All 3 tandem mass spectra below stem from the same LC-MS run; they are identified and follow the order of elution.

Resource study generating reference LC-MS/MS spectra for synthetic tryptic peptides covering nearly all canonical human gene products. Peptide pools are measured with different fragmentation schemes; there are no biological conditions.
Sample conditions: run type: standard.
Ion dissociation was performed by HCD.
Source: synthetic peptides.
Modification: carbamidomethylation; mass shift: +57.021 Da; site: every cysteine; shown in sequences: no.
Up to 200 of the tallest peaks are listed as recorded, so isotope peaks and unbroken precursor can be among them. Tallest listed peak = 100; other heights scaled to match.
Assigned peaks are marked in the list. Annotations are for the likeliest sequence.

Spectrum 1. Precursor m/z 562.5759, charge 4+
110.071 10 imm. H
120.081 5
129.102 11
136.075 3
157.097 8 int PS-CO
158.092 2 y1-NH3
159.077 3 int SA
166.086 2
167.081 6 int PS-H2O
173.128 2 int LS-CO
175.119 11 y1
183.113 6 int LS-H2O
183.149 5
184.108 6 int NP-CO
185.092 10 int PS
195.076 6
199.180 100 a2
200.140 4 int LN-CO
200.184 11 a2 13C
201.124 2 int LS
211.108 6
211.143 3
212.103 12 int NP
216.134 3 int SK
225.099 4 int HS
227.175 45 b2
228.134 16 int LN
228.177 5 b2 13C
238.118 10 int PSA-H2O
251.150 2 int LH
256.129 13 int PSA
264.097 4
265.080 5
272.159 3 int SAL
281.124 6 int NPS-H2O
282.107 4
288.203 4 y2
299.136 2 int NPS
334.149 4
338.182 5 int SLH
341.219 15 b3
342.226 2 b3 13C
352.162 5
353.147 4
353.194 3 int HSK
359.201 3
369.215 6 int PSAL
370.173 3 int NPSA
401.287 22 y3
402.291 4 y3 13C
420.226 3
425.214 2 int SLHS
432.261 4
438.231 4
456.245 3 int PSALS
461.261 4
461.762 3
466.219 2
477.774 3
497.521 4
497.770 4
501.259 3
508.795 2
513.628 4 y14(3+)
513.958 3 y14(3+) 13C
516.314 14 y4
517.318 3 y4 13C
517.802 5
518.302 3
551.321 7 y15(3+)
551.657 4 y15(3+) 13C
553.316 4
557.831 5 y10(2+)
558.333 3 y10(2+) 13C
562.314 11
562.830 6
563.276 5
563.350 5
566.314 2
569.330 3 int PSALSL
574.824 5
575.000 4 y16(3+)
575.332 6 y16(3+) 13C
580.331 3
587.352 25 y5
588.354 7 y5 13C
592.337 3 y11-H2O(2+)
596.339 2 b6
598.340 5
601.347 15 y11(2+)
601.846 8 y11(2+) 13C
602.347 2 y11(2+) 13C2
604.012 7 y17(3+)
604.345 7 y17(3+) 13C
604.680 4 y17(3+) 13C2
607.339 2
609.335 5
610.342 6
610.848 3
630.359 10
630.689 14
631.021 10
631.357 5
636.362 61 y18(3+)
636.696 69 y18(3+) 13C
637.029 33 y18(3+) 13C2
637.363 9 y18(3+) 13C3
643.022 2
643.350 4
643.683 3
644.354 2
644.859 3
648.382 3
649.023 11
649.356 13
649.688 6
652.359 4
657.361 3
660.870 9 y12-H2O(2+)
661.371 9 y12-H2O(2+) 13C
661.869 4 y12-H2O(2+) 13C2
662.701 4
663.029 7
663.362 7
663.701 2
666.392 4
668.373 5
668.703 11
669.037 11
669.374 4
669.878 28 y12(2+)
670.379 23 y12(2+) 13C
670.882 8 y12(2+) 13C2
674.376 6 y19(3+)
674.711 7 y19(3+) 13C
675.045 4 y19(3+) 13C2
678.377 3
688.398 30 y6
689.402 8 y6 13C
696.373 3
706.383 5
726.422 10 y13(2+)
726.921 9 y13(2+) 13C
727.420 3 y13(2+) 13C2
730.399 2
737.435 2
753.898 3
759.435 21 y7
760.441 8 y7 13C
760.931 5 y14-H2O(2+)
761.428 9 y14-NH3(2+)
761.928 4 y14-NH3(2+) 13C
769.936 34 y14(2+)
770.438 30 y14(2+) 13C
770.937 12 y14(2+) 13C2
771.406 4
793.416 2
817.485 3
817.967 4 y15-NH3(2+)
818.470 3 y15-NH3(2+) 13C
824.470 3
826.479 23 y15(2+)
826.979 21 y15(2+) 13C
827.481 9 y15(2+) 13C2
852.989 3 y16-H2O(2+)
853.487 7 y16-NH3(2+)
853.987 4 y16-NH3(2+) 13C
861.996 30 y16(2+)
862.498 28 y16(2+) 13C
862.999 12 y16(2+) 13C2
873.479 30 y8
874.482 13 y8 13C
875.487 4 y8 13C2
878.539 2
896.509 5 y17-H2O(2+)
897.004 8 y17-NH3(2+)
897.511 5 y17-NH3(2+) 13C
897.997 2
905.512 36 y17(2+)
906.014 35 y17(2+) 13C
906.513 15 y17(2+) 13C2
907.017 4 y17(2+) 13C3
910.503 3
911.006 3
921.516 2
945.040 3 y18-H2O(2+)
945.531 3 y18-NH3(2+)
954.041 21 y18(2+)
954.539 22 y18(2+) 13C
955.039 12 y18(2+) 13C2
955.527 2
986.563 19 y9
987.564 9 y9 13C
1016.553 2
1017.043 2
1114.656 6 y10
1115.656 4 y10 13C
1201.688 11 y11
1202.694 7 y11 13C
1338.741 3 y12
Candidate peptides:
* ILNPSALSLHSKLNATADILR [high]
Modified residues: none
Explained intensity: 78%
Bonds covered: 19 of 20

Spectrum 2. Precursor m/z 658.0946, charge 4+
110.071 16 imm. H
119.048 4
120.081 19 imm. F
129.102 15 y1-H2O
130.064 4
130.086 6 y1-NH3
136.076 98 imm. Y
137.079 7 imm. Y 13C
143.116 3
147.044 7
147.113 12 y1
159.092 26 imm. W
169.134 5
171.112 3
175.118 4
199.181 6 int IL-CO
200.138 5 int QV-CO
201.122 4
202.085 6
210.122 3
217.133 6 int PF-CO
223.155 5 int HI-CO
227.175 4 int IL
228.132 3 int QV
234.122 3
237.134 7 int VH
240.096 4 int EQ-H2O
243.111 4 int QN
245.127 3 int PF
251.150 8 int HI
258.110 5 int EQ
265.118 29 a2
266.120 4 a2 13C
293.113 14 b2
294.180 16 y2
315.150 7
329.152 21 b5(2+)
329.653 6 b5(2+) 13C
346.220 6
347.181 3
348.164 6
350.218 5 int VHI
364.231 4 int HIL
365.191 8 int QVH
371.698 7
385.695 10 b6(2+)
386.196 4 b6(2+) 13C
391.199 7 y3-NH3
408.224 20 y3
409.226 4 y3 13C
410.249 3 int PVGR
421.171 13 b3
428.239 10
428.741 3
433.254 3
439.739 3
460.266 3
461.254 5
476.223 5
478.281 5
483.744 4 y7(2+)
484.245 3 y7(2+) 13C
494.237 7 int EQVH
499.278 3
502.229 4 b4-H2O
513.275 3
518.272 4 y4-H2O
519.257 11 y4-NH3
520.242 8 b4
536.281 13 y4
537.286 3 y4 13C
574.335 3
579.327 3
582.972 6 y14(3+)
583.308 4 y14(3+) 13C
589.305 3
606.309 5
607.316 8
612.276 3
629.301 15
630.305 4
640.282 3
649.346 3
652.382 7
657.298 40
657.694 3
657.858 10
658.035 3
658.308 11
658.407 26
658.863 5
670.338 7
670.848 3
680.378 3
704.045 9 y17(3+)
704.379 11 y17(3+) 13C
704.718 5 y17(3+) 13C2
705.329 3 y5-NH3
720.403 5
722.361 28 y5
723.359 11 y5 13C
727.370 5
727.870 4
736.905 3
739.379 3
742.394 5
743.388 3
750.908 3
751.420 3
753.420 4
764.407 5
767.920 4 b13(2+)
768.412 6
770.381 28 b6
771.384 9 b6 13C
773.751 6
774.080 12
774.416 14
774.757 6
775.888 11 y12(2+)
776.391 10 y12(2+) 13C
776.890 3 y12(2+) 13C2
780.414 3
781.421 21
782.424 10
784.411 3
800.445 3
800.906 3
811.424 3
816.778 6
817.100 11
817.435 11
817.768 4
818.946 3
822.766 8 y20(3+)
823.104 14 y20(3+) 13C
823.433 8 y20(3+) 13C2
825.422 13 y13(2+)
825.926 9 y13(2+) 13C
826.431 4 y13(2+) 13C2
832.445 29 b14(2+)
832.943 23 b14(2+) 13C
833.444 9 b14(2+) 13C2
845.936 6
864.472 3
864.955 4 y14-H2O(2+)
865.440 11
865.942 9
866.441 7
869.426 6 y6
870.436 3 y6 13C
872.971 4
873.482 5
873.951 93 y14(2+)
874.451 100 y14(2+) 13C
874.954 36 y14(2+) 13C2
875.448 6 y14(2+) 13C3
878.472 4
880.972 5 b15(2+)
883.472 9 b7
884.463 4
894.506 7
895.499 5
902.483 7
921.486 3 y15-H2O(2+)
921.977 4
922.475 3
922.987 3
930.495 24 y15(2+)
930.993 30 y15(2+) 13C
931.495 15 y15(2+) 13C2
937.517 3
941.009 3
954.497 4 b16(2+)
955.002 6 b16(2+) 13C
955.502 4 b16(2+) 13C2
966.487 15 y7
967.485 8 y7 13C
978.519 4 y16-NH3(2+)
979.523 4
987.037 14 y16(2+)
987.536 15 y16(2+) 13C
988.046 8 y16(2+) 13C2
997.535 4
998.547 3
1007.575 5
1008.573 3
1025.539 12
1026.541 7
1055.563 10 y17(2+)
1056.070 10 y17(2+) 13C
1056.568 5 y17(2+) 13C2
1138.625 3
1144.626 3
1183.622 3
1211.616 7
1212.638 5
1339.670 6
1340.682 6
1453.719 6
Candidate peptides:
* YEQVHILPVGRIEEPFWQNFK [high]
Modified residues: none
Explained intensity: 66%
Bonds covered: 17 of 20

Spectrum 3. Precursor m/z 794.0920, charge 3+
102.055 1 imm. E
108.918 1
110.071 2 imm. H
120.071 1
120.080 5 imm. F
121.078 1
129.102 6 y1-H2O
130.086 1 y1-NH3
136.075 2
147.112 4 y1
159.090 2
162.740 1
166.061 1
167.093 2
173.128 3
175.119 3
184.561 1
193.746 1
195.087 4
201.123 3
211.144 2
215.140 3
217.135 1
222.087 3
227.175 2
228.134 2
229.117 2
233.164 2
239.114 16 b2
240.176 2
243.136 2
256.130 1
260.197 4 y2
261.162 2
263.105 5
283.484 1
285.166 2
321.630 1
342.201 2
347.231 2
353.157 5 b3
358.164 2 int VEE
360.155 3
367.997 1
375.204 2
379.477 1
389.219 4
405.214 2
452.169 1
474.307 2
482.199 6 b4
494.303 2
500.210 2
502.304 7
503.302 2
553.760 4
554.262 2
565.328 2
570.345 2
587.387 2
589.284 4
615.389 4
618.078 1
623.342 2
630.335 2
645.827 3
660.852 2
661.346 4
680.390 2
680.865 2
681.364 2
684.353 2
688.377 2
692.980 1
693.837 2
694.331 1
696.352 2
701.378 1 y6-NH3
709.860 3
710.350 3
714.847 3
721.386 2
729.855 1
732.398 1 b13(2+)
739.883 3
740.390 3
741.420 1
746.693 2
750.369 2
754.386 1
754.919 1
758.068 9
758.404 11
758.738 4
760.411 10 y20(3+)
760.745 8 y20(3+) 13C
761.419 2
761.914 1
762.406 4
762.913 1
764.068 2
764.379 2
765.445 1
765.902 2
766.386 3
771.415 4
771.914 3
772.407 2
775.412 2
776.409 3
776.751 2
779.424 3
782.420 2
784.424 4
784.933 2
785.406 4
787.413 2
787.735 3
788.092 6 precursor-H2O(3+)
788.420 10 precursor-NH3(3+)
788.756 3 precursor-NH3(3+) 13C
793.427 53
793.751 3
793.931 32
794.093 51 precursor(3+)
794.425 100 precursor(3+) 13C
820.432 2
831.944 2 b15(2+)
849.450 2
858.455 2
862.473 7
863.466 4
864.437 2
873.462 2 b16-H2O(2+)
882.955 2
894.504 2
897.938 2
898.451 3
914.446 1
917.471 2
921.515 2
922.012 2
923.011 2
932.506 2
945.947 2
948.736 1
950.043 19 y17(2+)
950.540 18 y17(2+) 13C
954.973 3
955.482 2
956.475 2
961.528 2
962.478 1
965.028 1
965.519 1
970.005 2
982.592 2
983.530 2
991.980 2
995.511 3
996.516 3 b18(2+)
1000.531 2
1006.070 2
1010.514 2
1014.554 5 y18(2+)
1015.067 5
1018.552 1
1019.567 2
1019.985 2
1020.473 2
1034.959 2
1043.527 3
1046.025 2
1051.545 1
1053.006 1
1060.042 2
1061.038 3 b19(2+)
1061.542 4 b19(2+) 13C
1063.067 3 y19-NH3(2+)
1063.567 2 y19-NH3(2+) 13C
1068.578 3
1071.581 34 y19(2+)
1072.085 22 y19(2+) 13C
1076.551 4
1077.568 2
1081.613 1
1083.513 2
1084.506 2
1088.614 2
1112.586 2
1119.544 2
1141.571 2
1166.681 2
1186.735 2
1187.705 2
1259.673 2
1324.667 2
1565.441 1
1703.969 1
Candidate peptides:
* THNEPFLAVRQAVAQTVEELK [fairly high]
Modified residues: none
Explained intensity: 44%
Bonds covered: 9 of 20